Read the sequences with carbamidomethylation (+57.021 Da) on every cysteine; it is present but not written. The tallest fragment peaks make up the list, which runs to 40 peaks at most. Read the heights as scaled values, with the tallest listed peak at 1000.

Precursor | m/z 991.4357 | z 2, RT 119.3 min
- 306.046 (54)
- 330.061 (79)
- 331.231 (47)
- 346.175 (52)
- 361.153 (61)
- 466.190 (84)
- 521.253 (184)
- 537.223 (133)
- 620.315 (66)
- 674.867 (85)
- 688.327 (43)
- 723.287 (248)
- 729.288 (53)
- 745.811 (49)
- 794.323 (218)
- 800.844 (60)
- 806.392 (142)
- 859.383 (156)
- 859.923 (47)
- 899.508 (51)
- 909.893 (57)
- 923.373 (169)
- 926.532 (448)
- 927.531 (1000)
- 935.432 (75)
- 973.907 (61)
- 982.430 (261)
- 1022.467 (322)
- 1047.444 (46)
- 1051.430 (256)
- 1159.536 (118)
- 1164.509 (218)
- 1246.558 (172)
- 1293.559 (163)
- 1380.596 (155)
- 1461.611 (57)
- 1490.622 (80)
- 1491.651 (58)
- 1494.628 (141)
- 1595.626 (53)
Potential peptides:
* ALNSTNSELQEAGEACMR via the M+1 peak: low, 55%
* ALN[Deamidated]STNSELQEAGEACMR: very low, 30%
Either deamidation, or the instrument picked a heavier isotope.
From protein: Transformation/transcription domain-associated protein (TRRAP, Q9Y4A5)
Protein's organism: Homo sapiens
Precursor neutral mass: 1980.857 Da (M+1 peak)
Annotation (best match):
  466.190 y_3
  537.223 y_4
  688.327 b_7
  723.287 y_6
  794.323 y_7
  923.373 y_8
  982.430 precursor-NH3++
  1051.430 y_9
  1164.509 y_10
  1293.559 y_11
  1380.596 y_12
  1494.628 y_13

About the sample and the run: The material is from Homo sapiens. Sample conditions: material: cell lysate tryptic digest; method: 1D RP UHPLC-MS/MS, 480 min gradient. The enzyme used for digestion was trypsin. Acquired with HCD fragmentation.